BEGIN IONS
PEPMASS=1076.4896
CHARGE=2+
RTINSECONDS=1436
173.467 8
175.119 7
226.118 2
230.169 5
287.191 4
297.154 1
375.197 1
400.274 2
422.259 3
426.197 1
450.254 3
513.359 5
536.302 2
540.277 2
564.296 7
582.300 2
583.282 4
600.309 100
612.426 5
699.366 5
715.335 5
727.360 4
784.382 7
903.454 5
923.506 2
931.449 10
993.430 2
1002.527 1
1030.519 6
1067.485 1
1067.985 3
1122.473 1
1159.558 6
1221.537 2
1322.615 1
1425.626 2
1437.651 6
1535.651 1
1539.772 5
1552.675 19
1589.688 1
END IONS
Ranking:
1. (tmt)-GYNYGFVEYDDPGAAER (prob. 99%)
Monoisotopic mass: 2150.9748 Da | Measured neutral mass: 2150.965 Da
Labelled peaks: 175.119: y1 | 226.118: int PGA | 230.169: whole tag | 287.191: b1 | 297.154: int PGAA | 375.197: y3 | 422.259: a2 | 426.197: int PGAAE | 450.254: b2 | 536.302: a3 | 564.296: b3 | 582.300: y6-H2O | 583.282: y6-NH3 | 600.309: y6 | 699.366: a4 | 715.335: y7 | 727.360: b4 | 784.382: b5 | 903.454: a6 | 931.449: b6 | 993.430: y9 | 1002.527: a7 | 1030.519: b7 | 1067.485: prec-H2O^2+ | 1067.985: prec-NH3^2+ | 1122.473: y10 | 1159.558: b8 | 1221.537: y11 | 1322.615: b9 | 1425.626: y13 | 1437.651: b10 | 1535.651: b11-NH3 | 1552.675: b11

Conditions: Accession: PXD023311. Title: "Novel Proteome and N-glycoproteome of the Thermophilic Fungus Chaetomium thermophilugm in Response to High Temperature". The sample was sourced from Thermochaetoides thermophila. Recorded for this sample: strain: CGMCC 3.17990; material: mycelium; medium: CCM medium; time: 3 days growth; temperature: 30, 50 and 55 °C mixed in one TMT set; fraction: 4. The protease used was trypsin. Which instrument and fragmentation? Q Exactive Plus and HCD.